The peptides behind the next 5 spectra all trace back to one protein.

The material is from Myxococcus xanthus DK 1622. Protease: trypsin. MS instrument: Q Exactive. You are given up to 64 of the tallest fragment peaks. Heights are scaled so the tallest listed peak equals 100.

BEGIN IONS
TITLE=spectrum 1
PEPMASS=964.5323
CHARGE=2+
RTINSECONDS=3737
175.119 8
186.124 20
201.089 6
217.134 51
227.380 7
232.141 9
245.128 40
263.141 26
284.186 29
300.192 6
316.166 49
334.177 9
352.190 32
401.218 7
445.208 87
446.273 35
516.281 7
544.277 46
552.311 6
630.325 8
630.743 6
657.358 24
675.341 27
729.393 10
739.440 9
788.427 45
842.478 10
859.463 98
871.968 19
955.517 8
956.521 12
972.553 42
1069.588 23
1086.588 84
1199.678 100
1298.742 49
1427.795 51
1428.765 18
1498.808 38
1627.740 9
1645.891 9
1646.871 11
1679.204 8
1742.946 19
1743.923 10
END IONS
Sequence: GKPFAEVINIAINDTLGR
ID confidence: 0.99
Other possibilities: none found
Peak labels: 175.119 is y1 | 186.124 is b2 | 201.089 is int. AE | 217.134 is int. PF-CO | 232.141 is y2 | 245.128 is int. PF | 316.166 is int. PFA | 445.208 is int. PFAE | 446.273 is y4 | 544.277 is y5-NH3 | 630.325 is b6 | 657.358 is int. PFAEVI | 675.341 is y6 | 729.393 is b7 | 788.427 is y7 | 842.478 is b8 | 859.463 is y8 | 871.968 is y16++ | 956.521 is b9 | 972.553 is y9 | 1086.588 is y10 | 1199.678 is y11 | 1298.742 is y12 | 1427.795 is y13 | 1645.891 is y15 | 1742.946 is y16

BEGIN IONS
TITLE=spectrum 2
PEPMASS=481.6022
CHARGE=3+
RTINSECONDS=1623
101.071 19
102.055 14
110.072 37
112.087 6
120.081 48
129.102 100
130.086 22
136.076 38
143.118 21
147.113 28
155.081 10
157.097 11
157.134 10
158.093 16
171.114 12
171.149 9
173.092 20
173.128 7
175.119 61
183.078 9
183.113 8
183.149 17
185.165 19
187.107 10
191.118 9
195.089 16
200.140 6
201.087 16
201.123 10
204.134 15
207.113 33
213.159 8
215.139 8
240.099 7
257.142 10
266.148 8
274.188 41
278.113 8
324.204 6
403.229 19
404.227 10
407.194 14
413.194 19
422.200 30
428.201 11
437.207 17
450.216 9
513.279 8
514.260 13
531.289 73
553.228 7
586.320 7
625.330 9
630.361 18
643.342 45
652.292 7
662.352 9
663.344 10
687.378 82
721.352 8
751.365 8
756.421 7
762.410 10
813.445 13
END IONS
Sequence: KAVESAGIGVQEVR
ID confidence: 0.99
Other possibilities: none found
Peak labels: 101.071 is Imm-Q | 102.055 is Imm-E | 112.087 is Imm-R-NH3 | 158.093 is y1-NH3 | 175.119 is y1 | 183.113 is b2-NH3 | 200.140 is b2 | 257.142 is y4-H2O++ | 266.148 is y4++ | 274.188 is y2 | 403.229 is y3 | 513.279 is y4-H2O | 514.260 is y4-NH3 | 531.289 is y4 | 586.320 is b6 | 625.330 is b7-H2O | 630.361 is y5 | 643.342 is b7 | 687.378 is y6 | 756.421 is b8 | 813.445 is b9

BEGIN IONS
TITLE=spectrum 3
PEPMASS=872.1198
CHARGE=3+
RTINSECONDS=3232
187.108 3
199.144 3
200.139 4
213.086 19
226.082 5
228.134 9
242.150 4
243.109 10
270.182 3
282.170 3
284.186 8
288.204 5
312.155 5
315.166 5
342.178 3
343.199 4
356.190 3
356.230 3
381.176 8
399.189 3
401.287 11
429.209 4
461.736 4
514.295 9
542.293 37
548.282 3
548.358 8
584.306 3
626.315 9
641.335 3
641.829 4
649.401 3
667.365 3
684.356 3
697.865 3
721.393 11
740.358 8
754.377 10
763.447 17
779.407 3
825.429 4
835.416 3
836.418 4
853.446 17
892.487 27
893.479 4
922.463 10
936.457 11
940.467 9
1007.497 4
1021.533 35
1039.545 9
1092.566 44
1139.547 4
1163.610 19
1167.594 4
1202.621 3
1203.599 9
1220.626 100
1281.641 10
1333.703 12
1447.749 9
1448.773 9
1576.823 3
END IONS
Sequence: ADKGGLPDVSVQNIGAAEENTFLLR
ID confidence: 0.99
Other possibilities: none found
Peak labels: 187.108 is int. VS | 200.139 is int. VQ-CO | 213.086 is int. PD | 228.134 is int. VQ | 242.150 is int. IGA | 243.109 is int. QN | 288.204 is y2 | 312.155 is int. PDV | 315.166 is b3 | 342.178 is int. VQN | 356.230 is int. KGGL | 399.189 is int. PDVS | 401.287 is y3 | 429.209 is b5 | 461.736 is b10-H2O++ | 514.295 is a6 | 542.293 is b6 | 548.358 is y4 | 584.306 is b12++ | 626.315 is int. PDVSVQ | 641.335 is b13++ | 649.401 is y5 | 667.365 is y12++ | 697.865 is b14++ | 754.377 is b8 | 763.447 is y6 | 779.407 is y14-H2O++ | 835.416 is b9-H2O | 836.418 is b9-NH3 | 853.446 is b9 | 892.487 is y7 | 922.463 is b10-H2O | 940.467 is b10 | 1021.533 is y8 | 1039.545 is b11 | 1092.566 is y9 | 1163.610 is y10 | 1167.594 is b12 | 1202.621 is y11-H2O | 1203.599 is y11-NH3 | 1220.626 is y11 | 1281.641 is b13 | 1333.703 is y12 | 1447.749 is y13 | 1576.823 is b17-NH3

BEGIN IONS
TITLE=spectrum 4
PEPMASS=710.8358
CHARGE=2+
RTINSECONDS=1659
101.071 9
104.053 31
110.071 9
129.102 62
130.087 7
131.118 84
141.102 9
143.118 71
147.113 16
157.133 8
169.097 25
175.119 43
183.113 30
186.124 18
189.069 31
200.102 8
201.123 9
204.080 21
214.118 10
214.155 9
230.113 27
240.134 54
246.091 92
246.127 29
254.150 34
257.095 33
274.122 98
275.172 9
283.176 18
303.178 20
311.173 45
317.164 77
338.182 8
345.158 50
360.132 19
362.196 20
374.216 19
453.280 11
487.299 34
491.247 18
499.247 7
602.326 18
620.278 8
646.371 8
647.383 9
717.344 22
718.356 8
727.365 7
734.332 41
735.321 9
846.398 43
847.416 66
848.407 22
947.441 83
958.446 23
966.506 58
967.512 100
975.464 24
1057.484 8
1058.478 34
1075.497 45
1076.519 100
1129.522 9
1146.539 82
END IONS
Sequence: MGGVTQLNEESGAK
ID confidence: 0.90
Other possibilities: none found
Peak labels: 101.071 is Imm-Q | 104.053 is Imm-M | 129.102 is y1-H2O | 130.087 is y1-NH3 | 147.113 is y1 | 189.069 is b2 | 201.123 is y2-NH3 | 214.118 is int. GGV | 246.091 is b3 | 275.172 is y3 | 317.164 is a4 | 345.158 is b4 | 491.247 is y5 | 734.332 is y7 | 847.416 is y8 | 958.446 is y9-NH3 | 975.464 is y9 | 1076.519 is y10
Likely co-fragmented peptide: LC[Carbamidomethyl]AQTEDDIAGAR (2+), giving 175.119 is y1 | 274.122 is b2 | 303.178 is y3 | 374.216 is y4 | 487.299 is y5 | 602.326 is y6 | 846.398 is y8 | 947.441 is y9 | 1075.497 is y10 | 1146.539 is y11

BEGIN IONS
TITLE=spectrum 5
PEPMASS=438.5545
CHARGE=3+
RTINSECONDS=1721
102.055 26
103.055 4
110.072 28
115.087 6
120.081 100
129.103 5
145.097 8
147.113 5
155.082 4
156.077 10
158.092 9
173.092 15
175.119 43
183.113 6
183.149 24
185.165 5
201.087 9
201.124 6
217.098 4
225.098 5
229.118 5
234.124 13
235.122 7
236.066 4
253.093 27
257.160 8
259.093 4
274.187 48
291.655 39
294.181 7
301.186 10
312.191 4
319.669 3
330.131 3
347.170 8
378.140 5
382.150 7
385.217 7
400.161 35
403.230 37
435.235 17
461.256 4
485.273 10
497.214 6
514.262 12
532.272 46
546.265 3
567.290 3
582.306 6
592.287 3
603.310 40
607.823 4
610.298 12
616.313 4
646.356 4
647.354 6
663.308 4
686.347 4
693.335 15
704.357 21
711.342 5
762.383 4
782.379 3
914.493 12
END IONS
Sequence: FDHPITAEEVR
ID confidence: 0.99
Other possibilities: none found
Peak labels: 102.055 is Imm-E | 110.072 is Imm-H | 120.081 is Imm-F | 145.097 is int. TA-CO | 155.082 is int. TA-H2O | 158.092 is y1-NH3 | 173.092 is int. TA | 175.119 is y1 | 201.087 is int. AE | 201.124 is int. EV-CO | 225.098 is int. DH-CO | 229.118 is int. EV | 253.093 is int. DH | 257.160 is y2-NH3 | 259.093 is int. EE | 274.187 is y2 | 294.181 is int. PIT-H2O | 312.191 is int. PIT | 330.131 is int. AEE | 347.170 is b6-H2O++ | 382.150 is b3-H2O | 385.217 is y3-H2O | 400.161 is b3 | 403.230 is y3 | 497.214 is b4 | 514.262 is y4-H2O | 532.272 is y4 | 582.306 is a5 | 592.287 is b5-H2O | 603.310 is y5 | 610.298 is b5 | 686.347 is y6-H2O | 693.335 is b6-H2O | 704.357 is y6 | 711.342 is b6 | 782.379 is b7 | 914.493 is y8

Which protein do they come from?
Protein-export membrane protein SecF (secF, Q1D3B7).

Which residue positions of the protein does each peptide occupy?
FDHPITAEEVR (55-65), ADKGGLPDVSVQNIGAAEENTFLLR (68-92), MGGVTQLNEESGAK (93-106), KAVESAGIGVQEVR (144-157), GKPFAEVINIAINDTLGR (298-315).

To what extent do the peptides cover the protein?
A total of 82 of 392 residues (21%).